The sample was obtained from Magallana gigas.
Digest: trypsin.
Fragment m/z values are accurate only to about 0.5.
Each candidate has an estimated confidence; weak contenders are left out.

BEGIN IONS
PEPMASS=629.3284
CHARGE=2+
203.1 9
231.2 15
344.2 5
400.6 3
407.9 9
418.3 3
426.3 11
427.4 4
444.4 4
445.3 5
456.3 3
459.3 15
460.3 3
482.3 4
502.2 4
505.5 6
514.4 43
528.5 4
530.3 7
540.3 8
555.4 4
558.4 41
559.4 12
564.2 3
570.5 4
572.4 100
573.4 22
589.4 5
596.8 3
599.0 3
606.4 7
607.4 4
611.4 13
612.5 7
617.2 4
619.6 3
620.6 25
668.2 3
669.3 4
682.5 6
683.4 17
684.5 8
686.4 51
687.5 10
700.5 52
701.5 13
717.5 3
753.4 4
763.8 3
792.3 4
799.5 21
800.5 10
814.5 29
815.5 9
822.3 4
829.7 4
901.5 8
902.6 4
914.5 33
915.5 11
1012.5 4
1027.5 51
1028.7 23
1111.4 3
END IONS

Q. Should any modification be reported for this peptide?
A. No modifications to list.

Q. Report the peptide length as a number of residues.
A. Its length is 11 residues.

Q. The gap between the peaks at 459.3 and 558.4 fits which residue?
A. The separation is 99.1, consistent with valine (V) at residue mass 99.1.

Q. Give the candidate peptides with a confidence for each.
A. MVLDVQPDNVK
Reliability: 0.99

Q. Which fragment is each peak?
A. a2 203.1, b2 231.2, b3 344.2, b4 459.3, b4 iso1 460.3, y9 2+ 514.4, b5-H2O 540.3, b5 558.4, b5 iso1 559.4, y5 572.4, y5 iso1 573.4, parent-H2O 2+ 620.6, b6-NH3 669.3, y6-H2O 682.5, y6-NH3 683.4, y6-NH3 iso1 684.5, b6 686.4, b6 iso1 687.5, y6 700.5, y6 iso1 701.5, y7 799.5, y7 iso1 800.5, y8 914.5, y8 iso1 915.5, b9 1012.5, y9 1027.5, y9 iso1 1028.7

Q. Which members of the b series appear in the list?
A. b2, b3, b4, b5, b6 and b9.

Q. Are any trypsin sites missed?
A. Missed sites: 0.